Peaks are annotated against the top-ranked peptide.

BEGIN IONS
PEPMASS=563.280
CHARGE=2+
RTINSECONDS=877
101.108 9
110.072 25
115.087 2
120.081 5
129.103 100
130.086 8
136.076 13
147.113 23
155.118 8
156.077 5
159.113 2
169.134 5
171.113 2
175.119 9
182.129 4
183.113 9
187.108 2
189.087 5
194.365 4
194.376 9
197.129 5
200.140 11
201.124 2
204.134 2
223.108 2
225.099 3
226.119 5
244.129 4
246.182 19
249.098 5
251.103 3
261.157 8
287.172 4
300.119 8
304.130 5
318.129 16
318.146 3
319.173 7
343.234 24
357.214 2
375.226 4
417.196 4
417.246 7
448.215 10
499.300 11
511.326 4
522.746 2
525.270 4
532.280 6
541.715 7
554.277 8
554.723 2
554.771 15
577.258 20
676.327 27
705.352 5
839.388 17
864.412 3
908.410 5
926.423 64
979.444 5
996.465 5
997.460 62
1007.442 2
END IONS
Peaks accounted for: {"175.12": "y1 +R", "319.17": "y3 +SG", "448.22": "y4 +Q(deam)", "577.26": "y5 +E", "676.33": "y6 +V", "839.39": "y7 +Y", "926.42": "y8 +S", "997.46": "y9 +A", "200.14": "b2 +KA", "287.17": "b3 +S", "908.41": "y8-H2O", "979.44": "y9-H2O", "182.13": "b2-H2O", "183.11": "b2-NH3", "532.28": "b5-NH3", "101.11": "a1", "554.28": "parent-H2O(2+)", "554.77": "parent-NH3(2+)", "223.11": "int(SY-CO)", "251.10": "int(SY)", "136.08": "imm. Y"}
Best match: KASYVEQ(deam)SGR
Confidence: very strong, 99%
Elemental formula: C47H76N14O18
Share of listed intensity explained: 45%
Protein match: Repetin (RPTN, Q6XPR3)
Location: 606-615
Organism: Homo sapiens
Observed mass: 1124.545 Da
Residues whose order the peaks leave open: S8-G9

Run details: Species: Homo sapiens. Sample details: material: saliva; clinical group: healthy; fraction: 2. The protease here was trypsin. How were the ions fragmented? By HCD.